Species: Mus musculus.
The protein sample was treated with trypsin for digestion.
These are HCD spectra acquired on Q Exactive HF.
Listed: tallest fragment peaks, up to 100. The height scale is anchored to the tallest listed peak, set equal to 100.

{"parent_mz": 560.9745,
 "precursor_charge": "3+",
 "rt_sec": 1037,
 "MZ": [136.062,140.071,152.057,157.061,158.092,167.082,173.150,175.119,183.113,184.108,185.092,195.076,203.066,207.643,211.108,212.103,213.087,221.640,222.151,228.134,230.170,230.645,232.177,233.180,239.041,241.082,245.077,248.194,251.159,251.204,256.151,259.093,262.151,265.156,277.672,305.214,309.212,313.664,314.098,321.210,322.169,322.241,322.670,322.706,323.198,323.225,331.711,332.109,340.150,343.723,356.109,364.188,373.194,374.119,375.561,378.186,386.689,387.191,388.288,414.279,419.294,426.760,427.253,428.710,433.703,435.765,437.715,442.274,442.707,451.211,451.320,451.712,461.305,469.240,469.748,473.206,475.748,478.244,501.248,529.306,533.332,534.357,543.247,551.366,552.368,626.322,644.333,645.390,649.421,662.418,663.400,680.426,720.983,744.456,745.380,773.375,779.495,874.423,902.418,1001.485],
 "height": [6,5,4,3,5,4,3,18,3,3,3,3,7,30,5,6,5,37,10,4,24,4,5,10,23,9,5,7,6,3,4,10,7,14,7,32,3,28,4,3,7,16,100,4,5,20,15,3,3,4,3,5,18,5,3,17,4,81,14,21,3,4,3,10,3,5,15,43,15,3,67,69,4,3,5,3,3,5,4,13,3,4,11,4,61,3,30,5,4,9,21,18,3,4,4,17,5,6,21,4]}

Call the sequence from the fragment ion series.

Given a precursor m/z of 560.9745 and a charge of 3+, the neutral mass equals 1679.902 Da.

The y ladder begins at 19.018 (water plus a proton) and is read from the C-terminus:
y1 451.320: +432.302 = K(+304.21)
y2 552.368: +101.048 = T
y3 680.426: +128.058 = Q
y4 779.495: +99.069 = V
The last y ion falls 901.41 short of MH+, which corresponds to a stretch of undetermined residues

The b ions, taken from the N-terminus, build up from a proton (1.007):
b1 442.274: +441.267 = H with the terminal +304.21
b2 529.306: +87.032 = S
b3 644.333: +115.027 = D
b4 773.375: +129.042 = E
b5 902.418: +129.043 = E
b6 1001.485: +99.067 = V
Step from the last b ion to MH+ less water: 661.41 = a stretch of undetermined residues

Match = [+304.2071]-HSDEEVQTK[+304.2071], mass (calc.) = 1679.898 Da.

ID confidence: confident
Explained peaks:
  203.07 internal SD
  221.64 b1²⁺
  228.13 internal VQ
  241.08 internal EE-H2O
  245.08 internal DE
  256.15 b2-H2O²⁺
  259.09 internal EE
  265.16 b2²⁺
  305.21 intact tag
  313.66 b3-H2O²⁺
  314.10 internal SDE-H2O
  322.67 b3²⁺
  331.71 y3-H2O²⁺
  332.11 internal SDE
  356.11 internal DEE-H2O
  374.12 internal DEE
  378.19 b4-H2O²⁺
  387.19 b4²⁺
  414.28 a1
  442.27 b1
  442.71 b5-H2O²⁺
  451.32 y1
  451.71 b5²⁺
  501.25 b6²⁺
  529.31 b2
  534.36 y2-H2O
  552.37 y2
  626.32 b3-H2O
  644.33 b3
  662.42 y3-H2O
  663.40 y3-NH3
  680.43 y3
  745.38 a4
  773.38 b4
  779.50 y4
  874.42 a5
  902.42 b5
  1001.49 b6